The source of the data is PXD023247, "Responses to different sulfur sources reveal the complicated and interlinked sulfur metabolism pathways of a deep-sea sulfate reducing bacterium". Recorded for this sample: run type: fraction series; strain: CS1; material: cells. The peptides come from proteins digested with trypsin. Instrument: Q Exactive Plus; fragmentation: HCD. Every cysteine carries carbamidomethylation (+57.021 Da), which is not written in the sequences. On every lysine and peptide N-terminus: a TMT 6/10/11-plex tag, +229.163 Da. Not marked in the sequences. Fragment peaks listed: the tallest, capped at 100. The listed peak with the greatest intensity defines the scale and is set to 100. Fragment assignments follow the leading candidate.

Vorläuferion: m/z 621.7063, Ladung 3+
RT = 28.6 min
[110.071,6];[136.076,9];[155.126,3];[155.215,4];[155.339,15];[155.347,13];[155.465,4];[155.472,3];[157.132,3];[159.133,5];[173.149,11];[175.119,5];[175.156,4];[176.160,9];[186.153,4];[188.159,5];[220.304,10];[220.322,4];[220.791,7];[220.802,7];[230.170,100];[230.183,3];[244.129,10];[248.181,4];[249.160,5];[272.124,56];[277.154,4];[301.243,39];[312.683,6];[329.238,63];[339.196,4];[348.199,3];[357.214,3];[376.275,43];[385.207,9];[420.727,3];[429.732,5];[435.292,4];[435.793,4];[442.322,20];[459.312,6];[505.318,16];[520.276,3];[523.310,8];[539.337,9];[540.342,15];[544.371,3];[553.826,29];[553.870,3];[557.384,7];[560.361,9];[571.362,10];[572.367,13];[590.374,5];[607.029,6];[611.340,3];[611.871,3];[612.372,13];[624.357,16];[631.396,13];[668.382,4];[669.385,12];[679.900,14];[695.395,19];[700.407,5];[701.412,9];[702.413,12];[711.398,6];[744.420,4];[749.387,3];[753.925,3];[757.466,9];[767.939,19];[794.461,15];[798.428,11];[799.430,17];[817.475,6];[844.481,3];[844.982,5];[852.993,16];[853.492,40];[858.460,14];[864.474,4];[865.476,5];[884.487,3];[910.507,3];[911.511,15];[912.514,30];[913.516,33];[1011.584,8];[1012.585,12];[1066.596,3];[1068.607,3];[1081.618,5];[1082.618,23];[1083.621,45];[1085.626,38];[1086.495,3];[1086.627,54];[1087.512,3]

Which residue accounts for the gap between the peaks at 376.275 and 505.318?
Here the gap is 129.043, a match for glutamate (E) with its residue mass of 129.043.

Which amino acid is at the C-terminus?
Lysine (K)

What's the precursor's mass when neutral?
It comes to 1862.097 Da, via (m/z − 1.00728) × 3.

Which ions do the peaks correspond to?
ion	m/z
y1+ +K	376.28
y2+ +E	505.32
y4+ +EN[+0.9840]	749.39
y5++ +K	553.83
y6++ +D	611.34
y8++ +TV	711.40
y9++ +L	767.94
b1+ +V	329.24
b2+ +L	442.32
b5+ +TVD	757.47
b8++ +KEN[+0.9840]	679.90
b9++ +E	744.42
a1+	301.24
tag ion	230.17

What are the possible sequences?
VLTVDKEN[+0.9840]EK, 98%